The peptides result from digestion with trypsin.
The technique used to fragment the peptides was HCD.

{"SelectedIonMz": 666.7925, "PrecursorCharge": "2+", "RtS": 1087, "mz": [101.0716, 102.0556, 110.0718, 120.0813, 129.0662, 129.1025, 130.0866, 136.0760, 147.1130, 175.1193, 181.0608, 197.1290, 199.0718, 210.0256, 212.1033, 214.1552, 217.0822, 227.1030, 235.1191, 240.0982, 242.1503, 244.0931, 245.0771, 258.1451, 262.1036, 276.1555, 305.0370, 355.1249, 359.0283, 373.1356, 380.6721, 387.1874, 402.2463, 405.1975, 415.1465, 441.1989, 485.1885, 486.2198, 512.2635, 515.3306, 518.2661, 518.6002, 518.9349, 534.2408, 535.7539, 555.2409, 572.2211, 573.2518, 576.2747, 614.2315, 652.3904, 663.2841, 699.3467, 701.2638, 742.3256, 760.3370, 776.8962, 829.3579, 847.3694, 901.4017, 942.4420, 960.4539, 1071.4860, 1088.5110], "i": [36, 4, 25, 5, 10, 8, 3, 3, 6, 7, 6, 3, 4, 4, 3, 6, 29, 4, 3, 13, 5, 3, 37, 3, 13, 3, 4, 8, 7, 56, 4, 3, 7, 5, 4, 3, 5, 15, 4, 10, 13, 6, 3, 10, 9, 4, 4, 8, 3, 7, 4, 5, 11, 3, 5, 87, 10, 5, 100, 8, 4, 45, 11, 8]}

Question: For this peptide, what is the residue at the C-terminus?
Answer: Lysine (K)

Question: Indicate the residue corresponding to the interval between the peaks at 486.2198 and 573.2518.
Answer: The residue mass of serine (S) is 87.0320, which matches the gap of 87.0320.

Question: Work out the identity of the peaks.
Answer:
m/z 147.11: y1
m/z 276.16: y2
m/z 405.20: y3
m/z 534.24: y4
m/z 663.28: y5
m/z 760.34: y6
m/z 380.67: y6++
m/z 847.37: y7
m/z 960.45: y8
m/z 1088.51: y9
m/z 245.08: b2
m/z 373.14: b3
m/z 486.22: b4
m/z 573.25: b5
m/z 129.10: y1-H2O
m/z 130.09: y1-NH3
m/z 258.15: y2-H2O
m/z 387.19: y3-H2O
m/z 742.33: y6-H2O
m/z 829.36: y7-H2O
m/z 942.44: y8-H2O
m/z 1071.49: y9-NH3
m/z 535.75: y9-H2O++
m/z 355.12: b3-H2O
m/z 555.24: b5-H2O
m/z 217.08: a2
m/z 214.16: internal QL-CO
m/z 227.10: internal PE
m/z 242.15: internal QL
m/z 485.19: internal PEEE
m/z 614.23: internal PEEEE
m/z 101.07: Imm-Q
m/z 102.06: Imm-E

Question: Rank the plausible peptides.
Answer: DEQLSPEEEEK (confidence 99%)